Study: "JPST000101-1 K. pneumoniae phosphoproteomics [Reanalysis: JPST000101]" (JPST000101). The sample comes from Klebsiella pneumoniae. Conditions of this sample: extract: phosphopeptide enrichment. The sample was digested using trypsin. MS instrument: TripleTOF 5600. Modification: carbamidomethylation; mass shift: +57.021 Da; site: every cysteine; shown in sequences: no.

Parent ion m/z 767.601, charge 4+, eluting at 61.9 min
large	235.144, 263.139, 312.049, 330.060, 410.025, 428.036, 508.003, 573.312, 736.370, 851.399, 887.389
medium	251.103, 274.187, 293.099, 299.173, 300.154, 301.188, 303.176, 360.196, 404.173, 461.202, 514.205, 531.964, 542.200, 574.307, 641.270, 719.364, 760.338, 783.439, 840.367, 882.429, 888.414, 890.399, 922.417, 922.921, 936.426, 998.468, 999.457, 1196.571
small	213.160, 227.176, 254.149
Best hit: SMADHVQAM[+15.9949]LAFHEMGVPTFDYGNNIR
ID confidence: weak, 60%
Next best: SMADHVQAMLAFHEM[+15.9949]GVPTFDYGNNIR - very weak, 30%
The doubt is over which residue is modified.
Taxon: Klebsiella pneumoniae
Precursor neutral mass: 3066.375 Da
Ions assigned, taking the likeliest candidate: 573.31 = y5, 736.37 = y6, 851.40 = y7, 998.47 = y8, 1196.57 = y10, 888.41 = y23+++, 542.20 = b5, 641.27 = b6, 840.37 = b8, 936.43 = b17++, 514.21 = a5, 254.15 = internal GVP, 299.17 = internal VQA, 461.20 = internal PTFD